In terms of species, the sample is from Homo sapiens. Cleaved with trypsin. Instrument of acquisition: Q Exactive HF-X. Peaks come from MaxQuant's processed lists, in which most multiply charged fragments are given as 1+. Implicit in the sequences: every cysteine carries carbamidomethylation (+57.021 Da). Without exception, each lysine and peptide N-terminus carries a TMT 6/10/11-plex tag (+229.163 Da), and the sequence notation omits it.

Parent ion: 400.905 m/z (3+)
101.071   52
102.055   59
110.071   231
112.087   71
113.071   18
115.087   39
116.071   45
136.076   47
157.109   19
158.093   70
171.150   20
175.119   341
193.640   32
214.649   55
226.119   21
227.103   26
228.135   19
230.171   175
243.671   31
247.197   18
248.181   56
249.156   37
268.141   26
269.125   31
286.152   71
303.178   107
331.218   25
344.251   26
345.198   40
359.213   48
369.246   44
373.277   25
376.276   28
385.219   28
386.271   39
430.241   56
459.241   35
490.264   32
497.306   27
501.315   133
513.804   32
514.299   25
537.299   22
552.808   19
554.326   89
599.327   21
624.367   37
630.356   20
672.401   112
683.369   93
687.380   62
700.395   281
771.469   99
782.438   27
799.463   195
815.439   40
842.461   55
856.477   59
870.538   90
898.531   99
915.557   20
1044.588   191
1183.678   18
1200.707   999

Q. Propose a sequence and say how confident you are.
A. RQGEVVQR (confidence 99%)

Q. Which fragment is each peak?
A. 101.07 immonium Q, 102.06 immonium E, 112.09 immonium R-NH3, 157.11 y1-H2O, 158.09 y1-NH3, 175.12 y1, 193.64 b1(2+), 230.17 whole tag, 249.16 b2-NH3(2+), 286.15 y2-NH3, 303.18 y2, 385.22 y3-NH3, 386.27 b1, 497.31 b2-NH3, 501.32 y4, 513.80 b7(2+), 554.33 b3-NH3, 630.36 y5, 672.40 a4, 683.37 b4-NH3, 687.38 y6, 700.40 b4, 771.47 a5, 782.44 b5-NH3, 799.46 b5, 815.44 y7, 870.54 a6, 898.53 b6, 1200.71 prec